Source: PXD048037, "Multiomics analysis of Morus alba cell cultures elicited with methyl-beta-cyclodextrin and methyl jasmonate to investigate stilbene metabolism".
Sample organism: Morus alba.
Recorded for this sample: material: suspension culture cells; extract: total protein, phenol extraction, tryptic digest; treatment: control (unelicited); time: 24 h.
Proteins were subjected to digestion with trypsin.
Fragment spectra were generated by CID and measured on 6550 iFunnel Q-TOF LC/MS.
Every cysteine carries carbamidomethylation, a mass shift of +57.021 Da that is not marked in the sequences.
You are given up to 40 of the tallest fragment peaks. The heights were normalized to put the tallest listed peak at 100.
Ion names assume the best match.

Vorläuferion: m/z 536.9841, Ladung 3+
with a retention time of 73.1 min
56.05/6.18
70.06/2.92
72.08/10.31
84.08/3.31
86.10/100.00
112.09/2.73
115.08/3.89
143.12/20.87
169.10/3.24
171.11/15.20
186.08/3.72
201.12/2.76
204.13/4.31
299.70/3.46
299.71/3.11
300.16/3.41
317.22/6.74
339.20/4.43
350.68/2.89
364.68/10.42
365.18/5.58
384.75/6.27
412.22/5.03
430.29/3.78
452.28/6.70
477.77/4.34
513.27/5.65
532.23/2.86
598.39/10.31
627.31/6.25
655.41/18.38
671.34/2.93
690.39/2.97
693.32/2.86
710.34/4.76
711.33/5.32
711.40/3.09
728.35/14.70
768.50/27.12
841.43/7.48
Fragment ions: 70.06 (imm. P), 72.08 (imm. V), 84.08 (imm. K-NH3), 86.10 (imm. L/I), 143.12 (a2), 169.10 (internal PA), 171.11 (b2), 204.13 (y2), 299.70 (y6 2+), 300.16 (b3), 317.22 (y3), 384.75 (y8 2+), 452.28 (internal PALIG), 513.27 (b5), 598.39 (y6), 627.31 (b6), 655.41 (y7), 710.34 (b7-H2O), 711.33 (b7-NH3), 711.40 (y14-NH3 2+), 728.35 (b7), 768.50 (y8), 841.43 (b8)
Peptide call: AVENVNTIIGPALIGK 0.99
Modified residues: none
Chemical formula: C72H125N19O22
Intensity explained: 80%
From protein: phosphopyruvate hydratase (L484_003561, W9RDF9)
Residues: 66-81
Precursor neutral mass: 1607.930 Da
Order not shown by the fragments: A1-V2, N4-V5, P11-L13, G15-K16